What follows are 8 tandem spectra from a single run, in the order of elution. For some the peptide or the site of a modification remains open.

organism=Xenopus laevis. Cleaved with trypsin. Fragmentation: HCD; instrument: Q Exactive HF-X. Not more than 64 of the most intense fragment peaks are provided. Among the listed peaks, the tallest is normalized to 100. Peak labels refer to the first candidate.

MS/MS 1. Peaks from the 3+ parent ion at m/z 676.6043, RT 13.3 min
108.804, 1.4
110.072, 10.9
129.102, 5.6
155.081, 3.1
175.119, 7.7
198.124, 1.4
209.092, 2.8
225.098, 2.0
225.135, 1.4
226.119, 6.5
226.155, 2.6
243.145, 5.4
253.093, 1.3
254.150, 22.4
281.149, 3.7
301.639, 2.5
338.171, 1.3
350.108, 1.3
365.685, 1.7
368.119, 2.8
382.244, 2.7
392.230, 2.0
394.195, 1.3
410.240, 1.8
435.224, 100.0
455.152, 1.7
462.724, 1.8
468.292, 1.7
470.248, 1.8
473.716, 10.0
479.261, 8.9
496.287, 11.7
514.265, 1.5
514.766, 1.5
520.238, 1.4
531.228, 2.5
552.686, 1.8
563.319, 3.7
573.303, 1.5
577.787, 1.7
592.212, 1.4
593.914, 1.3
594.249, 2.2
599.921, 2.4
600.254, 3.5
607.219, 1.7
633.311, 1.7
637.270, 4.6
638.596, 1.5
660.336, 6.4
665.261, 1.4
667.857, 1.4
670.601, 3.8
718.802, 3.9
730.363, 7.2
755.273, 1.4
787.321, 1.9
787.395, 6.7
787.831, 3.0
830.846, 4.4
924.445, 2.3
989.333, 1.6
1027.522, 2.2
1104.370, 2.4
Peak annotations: y1 +R = 175.12 | y4 +ASH = 470.25 | y5 +Y = 633.31 | y6 +P = 730.36 | y6^2 = 365.69 | y7^2 +G = 394.20 | y8 +H = 924.45 | y8^2 = 462.72 | y9^2 +D = 520.24 | y11^2 +PD[Cation:Na] = 637.27 | y12^2 +Y = 718.80 | y14^2 +SH = 830.85 | y15^3 +H = 599.92 | b3 +DDH = 368.12 | b4 +S = 455.15 | b5 +H = 592.21 | b6 +Y = 755.27 | b8 +PD[Cation:Na] = 989.33 | b9 +D = 1104.37 | b9^2 = 552.69 | b3-H2O = 350.11 | parent-H2O^3 = 670.60 | immonium H = 110.07 | y15^3 M+1 = 600.25
Match: DDHSHYPDDHGPYASHR, carrying a sodium ion in place of a proton (+21.982 Da) at an undetermined site (fairly high)
Neutral mass: 2026.791 Da

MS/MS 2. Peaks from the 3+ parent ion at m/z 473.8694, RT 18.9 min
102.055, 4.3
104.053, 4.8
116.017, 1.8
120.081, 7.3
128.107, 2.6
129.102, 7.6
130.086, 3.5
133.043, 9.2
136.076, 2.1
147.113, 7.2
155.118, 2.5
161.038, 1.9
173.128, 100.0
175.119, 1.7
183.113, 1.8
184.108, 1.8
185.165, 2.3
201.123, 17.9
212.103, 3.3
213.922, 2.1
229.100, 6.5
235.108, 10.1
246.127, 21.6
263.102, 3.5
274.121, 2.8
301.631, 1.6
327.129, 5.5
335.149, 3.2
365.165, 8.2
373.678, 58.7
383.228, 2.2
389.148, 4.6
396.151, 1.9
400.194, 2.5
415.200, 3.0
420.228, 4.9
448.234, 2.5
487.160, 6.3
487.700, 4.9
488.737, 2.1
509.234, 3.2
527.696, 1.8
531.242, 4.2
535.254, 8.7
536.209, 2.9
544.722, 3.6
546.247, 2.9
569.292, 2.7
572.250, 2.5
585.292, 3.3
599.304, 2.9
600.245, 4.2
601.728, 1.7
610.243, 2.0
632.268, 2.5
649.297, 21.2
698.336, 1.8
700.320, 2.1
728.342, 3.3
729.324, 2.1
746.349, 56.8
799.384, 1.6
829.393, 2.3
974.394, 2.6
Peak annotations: y1 +R = 175.12 | y2 +C[Carbamidomethyl] = 335.15 | y3 +L = 448.23 | y4 +H = 585.29 | y5 +D = 700.32 | y8 +GGC[Carbamidomethyl] = 974.39 | y8^2 = 487.70 | y9^2 +N = 544.72 | y10^2 +M = 610.24 | b2 +SI = 201.12 | y9-NH3^2 = 536.21 | y10-NH3^2 = 601.73 | b2-H2O = 183.11 | a2 = 173.13 | immonium M = 104.05 | immonium C(cam) = 133.04
Match: SIMNGGC[Carbamidomethyl]DHLC[Carbamidomethyl]R (high)
Modifications: carbamidomethylation on C7 and carbamidomethylation on C11
Formula: C54H90N20O19S3
Precursor error: +0.7 ppm
Neutral mass: 1418.586 Da

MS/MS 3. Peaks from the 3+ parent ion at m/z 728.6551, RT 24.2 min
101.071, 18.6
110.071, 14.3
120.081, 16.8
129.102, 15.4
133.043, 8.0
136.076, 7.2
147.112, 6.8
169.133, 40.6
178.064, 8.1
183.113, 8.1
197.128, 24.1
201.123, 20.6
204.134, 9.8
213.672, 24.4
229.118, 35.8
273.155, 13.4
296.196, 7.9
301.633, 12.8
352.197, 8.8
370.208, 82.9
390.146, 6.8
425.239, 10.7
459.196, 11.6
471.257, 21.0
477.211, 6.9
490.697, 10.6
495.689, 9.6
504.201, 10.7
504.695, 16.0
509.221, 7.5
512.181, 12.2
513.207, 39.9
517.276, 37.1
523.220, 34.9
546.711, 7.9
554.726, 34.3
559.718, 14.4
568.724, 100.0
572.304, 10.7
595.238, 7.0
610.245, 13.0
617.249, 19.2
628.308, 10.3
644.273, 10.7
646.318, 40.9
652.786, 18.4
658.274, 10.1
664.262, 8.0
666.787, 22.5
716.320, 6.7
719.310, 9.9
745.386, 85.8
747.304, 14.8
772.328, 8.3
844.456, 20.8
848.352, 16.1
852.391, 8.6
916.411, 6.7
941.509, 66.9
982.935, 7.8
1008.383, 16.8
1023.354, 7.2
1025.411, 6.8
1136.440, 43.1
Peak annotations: y1 +K = 147.11 | y2 +G = 204.13 | y4 +P[Oxidation]C[Carbamidomethyl] = 477.21 | y7 +VEF = 852.39 | b2 +LD = 229.12 | b5 +EDH = 610.25 | b6 +H = 747.30 | b7 +T = 848.35 | b8 +C[Carbamidomethyl] = 1008.38 | b8^2 = 504.70 | b9 +Q = 1136.44 | b9^2 = 568.72 | b10^2 +P = 617.25 | b11^2 +V = 666.79 | b12^2 +V = 716.32 | y1-H2O = 129.10 | b8-H2O^2 = 495.69 | b9-H2O^2 = 559.72 | b11-NH3^2 = 658.27 | b13-NH3^2 = 772.33 | a2 = 201.12 | a6 = 719.31 | int(PVV) = 296.20 | int(TC[Carbamidomethyl]Q) = 390.15 | int(PVVE) = 425.24 | int(PVVEF) = 572.30 | immonium Q = 101.07 | immonium H = 110.07 | immonium F = 120.08 | immonium C(cam) = 133.04
Match: LDEDHHTC[Carbamidomethyl]QPVVEFP[Oxidation]C[Carbamidomethyl]GK (medium)
Neutral mass: 2182.943 Da

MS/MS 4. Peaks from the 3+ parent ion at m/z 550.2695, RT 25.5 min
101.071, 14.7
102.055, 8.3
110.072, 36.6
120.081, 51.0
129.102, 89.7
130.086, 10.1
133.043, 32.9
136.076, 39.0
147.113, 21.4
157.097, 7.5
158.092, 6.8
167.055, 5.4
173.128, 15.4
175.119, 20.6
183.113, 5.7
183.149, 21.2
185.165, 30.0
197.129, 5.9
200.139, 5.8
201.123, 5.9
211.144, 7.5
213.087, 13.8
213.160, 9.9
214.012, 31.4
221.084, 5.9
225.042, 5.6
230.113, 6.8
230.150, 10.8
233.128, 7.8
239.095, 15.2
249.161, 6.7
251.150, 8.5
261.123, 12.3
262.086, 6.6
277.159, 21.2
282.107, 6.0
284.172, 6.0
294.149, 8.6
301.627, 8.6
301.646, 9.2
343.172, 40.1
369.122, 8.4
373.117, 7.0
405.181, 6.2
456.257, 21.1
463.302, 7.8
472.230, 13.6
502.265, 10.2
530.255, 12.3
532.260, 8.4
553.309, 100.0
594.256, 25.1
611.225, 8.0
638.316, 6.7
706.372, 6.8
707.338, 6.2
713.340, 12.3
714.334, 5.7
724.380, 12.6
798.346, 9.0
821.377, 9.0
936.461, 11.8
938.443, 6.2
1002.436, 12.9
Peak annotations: y1 +R = 175.12 | y3 +AN[Ammonia-loss] = 343.17 | y4 +I = 456.26 | y5 +P = 553.31 | y5^2 = 277.16 | y6 +C[Carbamidomethyl] = 713.34 | b2 +VI = 213.16 | b4 +LH = 463.30 | b6 +TC[Carbamidomethyl] = 724.38 | b8 +PD = 936.46 | y1-NH3 = 158.09 | b6-H2O = 706.37 | a2 = 185.17 | int(C[Carbamidomethyl]PD) = 373.12 | immonium H = 110.07 | immonium C(cam) = 133.04
Match: VILHTC[Carbamidomethyl]PDC[Carbamidomethyl]PIAN[Ammonia-loss]R (medium)
Neutral mass: 1647.787 Da

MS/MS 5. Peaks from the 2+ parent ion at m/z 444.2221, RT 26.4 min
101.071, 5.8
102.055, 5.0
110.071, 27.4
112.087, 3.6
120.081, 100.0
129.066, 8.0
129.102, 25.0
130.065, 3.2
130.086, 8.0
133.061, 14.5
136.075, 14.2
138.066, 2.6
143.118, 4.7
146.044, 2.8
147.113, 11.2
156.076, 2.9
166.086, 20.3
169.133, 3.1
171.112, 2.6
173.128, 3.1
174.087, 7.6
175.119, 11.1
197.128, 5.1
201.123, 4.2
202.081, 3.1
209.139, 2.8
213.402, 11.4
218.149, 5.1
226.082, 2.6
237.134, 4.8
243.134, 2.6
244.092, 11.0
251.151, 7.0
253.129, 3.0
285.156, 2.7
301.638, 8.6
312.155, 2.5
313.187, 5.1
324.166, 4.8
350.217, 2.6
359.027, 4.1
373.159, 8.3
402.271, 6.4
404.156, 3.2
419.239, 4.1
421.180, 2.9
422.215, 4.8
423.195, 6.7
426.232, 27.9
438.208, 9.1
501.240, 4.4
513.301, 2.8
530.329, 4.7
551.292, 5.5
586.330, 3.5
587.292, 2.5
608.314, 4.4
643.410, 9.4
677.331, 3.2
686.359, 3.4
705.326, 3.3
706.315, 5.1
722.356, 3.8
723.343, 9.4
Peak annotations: y1 +F = 166.09 | y5 = 587.29 | y6 +V = 686.36 | b2 +NS = 202.08 | b4 +VH = 438.21 | b5 +L = 551.29 | b6 +G = 608.31 | b7 +N = 722.36 | b4-NH3 = 421.18 | b7-NH3 = 705.33 | a2 = 174.09 | int(LGN) = 285.16 | int(SVH) = 324.17 | int(VHL) = 350.22 | int(HLGN) = 422.22 | immonium H = 110.07 | immonium F = 120.08
Match: NSVHLGNF (fairly high)
Modifications: none
Formula: C39H58N12O12
Precursor error: -0.1 ppm
Neutral mass: 886.430 Da

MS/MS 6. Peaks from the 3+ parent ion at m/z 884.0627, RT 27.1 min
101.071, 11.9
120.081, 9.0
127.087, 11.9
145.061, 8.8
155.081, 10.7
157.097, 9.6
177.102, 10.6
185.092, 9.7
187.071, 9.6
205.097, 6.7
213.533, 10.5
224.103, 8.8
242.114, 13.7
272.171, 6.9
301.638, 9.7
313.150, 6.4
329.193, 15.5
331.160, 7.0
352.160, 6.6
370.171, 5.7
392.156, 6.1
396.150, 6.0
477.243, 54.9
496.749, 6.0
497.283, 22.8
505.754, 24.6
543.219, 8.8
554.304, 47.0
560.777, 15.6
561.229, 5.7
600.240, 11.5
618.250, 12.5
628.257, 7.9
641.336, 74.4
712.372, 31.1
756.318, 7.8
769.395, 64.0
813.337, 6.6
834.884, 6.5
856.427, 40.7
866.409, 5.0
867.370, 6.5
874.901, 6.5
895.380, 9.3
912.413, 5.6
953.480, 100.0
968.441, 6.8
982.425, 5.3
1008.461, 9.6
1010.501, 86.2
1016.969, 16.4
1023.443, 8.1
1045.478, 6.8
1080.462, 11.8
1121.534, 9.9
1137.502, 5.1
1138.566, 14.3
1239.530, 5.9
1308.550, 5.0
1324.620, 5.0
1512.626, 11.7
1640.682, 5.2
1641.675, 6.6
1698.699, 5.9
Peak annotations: no assignments
Match: not identified
Neutral mass: 2649.166 Da

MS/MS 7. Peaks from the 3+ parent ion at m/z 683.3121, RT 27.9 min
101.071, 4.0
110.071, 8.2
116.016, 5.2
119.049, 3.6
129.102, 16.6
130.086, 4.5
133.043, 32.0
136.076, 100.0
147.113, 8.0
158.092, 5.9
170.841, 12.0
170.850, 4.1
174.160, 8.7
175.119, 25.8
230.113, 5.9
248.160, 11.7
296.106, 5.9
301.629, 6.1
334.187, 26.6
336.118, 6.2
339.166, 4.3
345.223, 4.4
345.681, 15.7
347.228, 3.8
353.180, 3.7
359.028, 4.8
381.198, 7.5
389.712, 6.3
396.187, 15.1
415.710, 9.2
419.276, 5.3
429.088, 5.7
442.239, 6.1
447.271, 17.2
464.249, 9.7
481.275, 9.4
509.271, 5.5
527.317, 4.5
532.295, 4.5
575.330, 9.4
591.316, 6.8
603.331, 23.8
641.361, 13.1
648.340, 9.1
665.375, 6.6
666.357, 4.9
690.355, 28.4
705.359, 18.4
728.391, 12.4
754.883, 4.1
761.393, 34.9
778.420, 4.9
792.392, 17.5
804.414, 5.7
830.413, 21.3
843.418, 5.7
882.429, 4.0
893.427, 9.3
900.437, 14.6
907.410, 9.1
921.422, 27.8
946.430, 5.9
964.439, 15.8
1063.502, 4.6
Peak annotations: y1 +K = 147.11 | y2 +T = 248.16 | y3 +V = 347.23 | y5 +PM[Oxidation] = 591.32 | y6 +G = 648.34 | y7 +G = 705.36 | y7^2 = 353.18 | y8 +S = 792.39 | y9 +D = 907.41 | y10 +G = 964.44 | b3 +[Delta:H(2)C(2)]-LGH = 334.19 | b4 +I = 447.27 | b5 +Q = 575.33 | b6 +D = 690.36 | b6^2 = 345.68 | b7 +A = 761.39 | b7^2 = 381.20 | b8 +C[Carbamidomethyl] = 921.42 | y1-H2O = 129.10 | y1-NH3 = 130.09 | y5-CH4SO = 527.32 | y7-CH4SO = 641.36 | y8-CH4SO = 728.39 | y9-CH4SO = 843.42 | y10-CH4SO = 900.44 | y10-H2O = 946.43 | y11-CH4SO = 1063.50 | a4 = 419.28 | a8 = 893.43 | int(YGD) = 336.12 | immonium Q = 101.07 | immonium H = 110.07 | immonium C(cam) = 133.04 | immonium Y = 136.08
Match: [Delta:H(2)C(2)]-LGHIQDAC[Carbamidomethyl]YGDSGGPM[Oxidation]VTK (medium); [Delta:H(2)C(2)]-LGHIQDAC[Carbamidomethyl]YGDSGGP[Oxidation]MVTK (very low)
Neutral mass: 2046.914 Da

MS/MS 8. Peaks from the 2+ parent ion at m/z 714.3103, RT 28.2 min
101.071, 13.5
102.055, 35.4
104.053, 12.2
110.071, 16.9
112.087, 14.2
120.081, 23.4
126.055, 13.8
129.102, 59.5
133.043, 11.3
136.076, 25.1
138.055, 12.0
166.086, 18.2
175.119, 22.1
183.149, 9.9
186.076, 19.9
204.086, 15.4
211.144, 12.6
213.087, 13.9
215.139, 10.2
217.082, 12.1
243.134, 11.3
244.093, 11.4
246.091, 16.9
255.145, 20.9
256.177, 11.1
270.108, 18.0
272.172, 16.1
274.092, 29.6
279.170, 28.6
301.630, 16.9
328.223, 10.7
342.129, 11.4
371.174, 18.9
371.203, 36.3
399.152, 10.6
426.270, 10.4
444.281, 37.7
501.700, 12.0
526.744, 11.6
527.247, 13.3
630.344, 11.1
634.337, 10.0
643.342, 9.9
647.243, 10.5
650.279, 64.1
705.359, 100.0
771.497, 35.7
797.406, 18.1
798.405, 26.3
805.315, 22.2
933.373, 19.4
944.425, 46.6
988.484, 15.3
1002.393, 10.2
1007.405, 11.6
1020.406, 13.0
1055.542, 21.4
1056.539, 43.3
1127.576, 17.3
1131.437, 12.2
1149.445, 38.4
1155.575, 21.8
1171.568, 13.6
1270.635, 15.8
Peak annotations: y1 +F = 166.09 | y2 +L = 279.17 | b5 = 647.24 | b7 +SA = 805.32 | b8 +Q = 933.37 | b9 +S = 1020.41 | b10 +E = 1149.45 | b9-H2O = 1002.39 | b9-H2O^2 = 501.70 | b10-H2O = 1131.44 | immonium Q = 101.07 | immonium E = 102.06 | immonium F = 120.08 | immonium C(cam) = 133.04
Match: KDC[Carbamidomethyl]QDSAQSELF (high)
Modifications: carbamidomethylation on C3
Formula: C58H90N16O24S
Precursor error: +1.8 ppm
Neutral mass: 1426.606 Da